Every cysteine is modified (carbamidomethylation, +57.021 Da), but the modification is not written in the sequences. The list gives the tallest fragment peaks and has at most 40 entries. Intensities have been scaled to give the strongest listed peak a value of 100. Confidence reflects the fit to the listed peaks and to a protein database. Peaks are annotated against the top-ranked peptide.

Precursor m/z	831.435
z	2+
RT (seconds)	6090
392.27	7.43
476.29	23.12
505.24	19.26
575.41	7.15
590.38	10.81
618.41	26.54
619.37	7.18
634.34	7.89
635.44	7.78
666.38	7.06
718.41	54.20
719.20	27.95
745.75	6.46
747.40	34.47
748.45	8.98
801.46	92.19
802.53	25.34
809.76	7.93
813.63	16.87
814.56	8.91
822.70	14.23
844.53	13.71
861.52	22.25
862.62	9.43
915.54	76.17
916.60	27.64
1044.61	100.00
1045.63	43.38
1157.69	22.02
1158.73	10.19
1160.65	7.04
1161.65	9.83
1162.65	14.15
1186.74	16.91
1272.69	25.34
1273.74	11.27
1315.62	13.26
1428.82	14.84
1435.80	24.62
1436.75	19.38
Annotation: 476.29 is y4+; 575.41 is y5+; 801.46 is y7+; 915.54 is y8+; 1044.61 is y9+; 1157.69 is y10+; 1272.69 is y11+; 1435.80 is y12+; 718.41 is y12++; 505.24 is b4+; 618.41 is b5+; 747.40 is b6+; 861.52 is b7+; 1186.74 is b10+; 1315.62 is b11+; 1428.82 is b12+; 392.27 is y7-H2O++; 844.53 is b7-NH3+; 590.38 is a5+; 822.70 is precursor-H2O++; 619.37 is b5+ isotope; 748.45 is b6+ isotope; 802.53 is y7+ isotope; 862.62 is b7+ isotope; 916.60 is y8+ isotope; 1045.63 is y9+ isotope; 1158.73 is y10+ isotope; 1273.74 is y11+ isotope; 1436.75 is y12+ isotope
Hits:
- LIYDIENPEVEISK - 0.99
Modifications: none
Monoisotopic mass: 1660.8560 Da
Cleavages seen: 10 of 13
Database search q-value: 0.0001
From protein: SPbeta prophage-derived uncharacterized protein YopQ (yopQ, O34448)
Protein positions: 51-64
Species: Bacillus subtilis
Precursor neutral mass: 1660.855 Da

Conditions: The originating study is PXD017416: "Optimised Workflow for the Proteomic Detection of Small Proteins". Derived from Bacillus subtilis subsp. subtilis str. 168. The sample: strain: 168 trp+; material: cells; extract: trypsin digest; method: LTQ Orbitrap Elite, CID. Peptides were generated by digestion with trypsin. Fragmented using CID. Low-resolution MS/MS; allow 0.5 m/z on fragment masses.